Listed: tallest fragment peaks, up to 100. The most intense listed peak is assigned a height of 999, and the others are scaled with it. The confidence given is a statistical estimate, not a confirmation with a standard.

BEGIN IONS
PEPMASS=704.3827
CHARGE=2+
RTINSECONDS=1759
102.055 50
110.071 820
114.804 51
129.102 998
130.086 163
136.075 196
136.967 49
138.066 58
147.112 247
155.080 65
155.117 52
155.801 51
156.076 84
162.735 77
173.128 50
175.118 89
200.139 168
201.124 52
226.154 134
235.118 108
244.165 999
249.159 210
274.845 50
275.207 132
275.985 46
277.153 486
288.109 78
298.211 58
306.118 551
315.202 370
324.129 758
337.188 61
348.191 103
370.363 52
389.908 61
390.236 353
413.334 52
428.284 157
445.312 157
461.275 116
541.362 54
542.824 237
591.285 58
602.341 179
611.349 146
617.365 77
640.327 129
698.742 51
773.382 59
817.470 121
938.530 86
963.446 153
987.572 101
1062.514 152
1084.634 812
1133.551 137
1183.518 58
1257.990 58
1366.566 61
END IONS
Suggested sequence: GEHPGLSIGDVAKK
How sure: firm
Modified residues: none
Molecular formula: C61H102N18O20
Error: -0.7 ppm
Bonds covered: 9 of 13
Explained peaks: 102.055 -> imm E | 110.071 -> imm H | 129.102 -> y1-H2O+ | 130.086 -> y1-NH3+ | 147.112 -> y1+ | 155.080 -> internal PG | 173.128 -> internal LS-CO | 200.139 -> internal AK | 201.124 -> internal LS | 235.118 -> internal HP | 275.207 -> y2+ | 306.118 -> b3-H2O+ | 324.129 -> b3+ | 428.284 -> y4-NH3+ | 445.312 -> y4+ | 542.824 -> y11++ | 591.285 -> b6+ | 602.341 -> y12-H2O++ | 611.349 -> y12++ | 617.365 -> y6+ | 773.382 -> b8-H2O+ | 817.470 -> y8+ | 963.446 -> b10+ | 987.572 -> y10+ | 1062.514 -> b11+ | 1084.634 -> y11+ | 1133.551 -> b12+

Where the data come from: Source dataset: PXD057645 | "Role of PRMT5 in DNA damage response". Sample source (organism): Homo sapiens. The digestion used trypsin. Fragment spectra were generated by HCD and measured on Orbitrap Exploris 240.